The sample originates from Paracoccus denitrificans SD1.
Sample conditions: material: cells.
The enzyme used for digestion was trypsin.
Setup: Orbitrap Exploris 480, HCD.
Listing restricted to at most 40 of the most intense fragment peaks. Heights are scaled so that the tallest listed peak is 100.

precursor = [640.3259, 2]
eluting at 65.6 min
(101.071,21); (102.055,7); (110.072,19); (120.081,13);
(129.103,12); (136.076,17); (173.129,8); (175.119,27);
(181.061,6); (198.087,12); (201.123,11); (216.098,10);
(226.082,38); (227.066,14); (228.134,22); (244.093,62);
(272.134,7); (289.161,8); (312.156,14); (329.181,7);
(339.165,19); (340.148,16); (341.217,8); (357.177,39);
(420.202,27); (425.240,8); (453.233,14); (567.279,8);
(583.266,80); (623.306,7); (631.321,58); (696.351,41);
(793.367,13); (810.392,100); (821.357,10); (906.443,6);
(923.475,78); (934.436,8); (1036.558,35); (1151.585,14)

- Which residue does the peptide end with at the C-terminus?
  Arginine, R.

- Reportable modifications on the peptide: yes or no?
  Modifications to report: none.

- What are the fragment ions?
  175.12 (y1+ +R), 289.16 (y2+ +N), 420.20 (y3+ +M), 583.27 (y4+ +Y), 696.35 (y5+ +I), 810.39 (y6+ +N), 923.48 (y7+ +L), 1036.56 (y8+ +I), 1151.59 (y9+ +D), 244.09 (b2+ +QD), 357.18 (b3+ +I), 272.13 (y2-NH3+), 793.37 (y6-NH3+), 906.44 (y7-NH3+), 226.08 (b2-H2O+), 227.07 (b2-NH3+), 339.17 (b3-H2O+), 340.15 (b3-NH3+), 453.23 (b4-NH3+), 567.28 (b5-NH3+), 101.07 (a1+), 216.10 (a2+), 329.18 (a3+), 631.32 (precursor-H2O++), 228.13 (int. LN), 341.22 (int. ILN), 136.08 (immonium Y)

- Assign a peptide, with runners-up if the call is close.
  {"QDILNIYMNR": "99%"}

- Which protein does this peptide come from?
  peptidoglycan glycosyltransferase (Pden_2033, A1B3N1), residues 230 to 239.

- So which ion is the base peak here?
  m/z 810.392 is due to y6+, that is, the last 6 residues (NIYMNR), charge 1+.

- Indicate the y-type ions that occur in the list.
  y1, y2, y3, y4, y5, y6, y7, y8 and y9.

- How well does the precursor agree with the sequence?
  With a calculated m/z of 640.3268, the error comes to -1.4 ppm.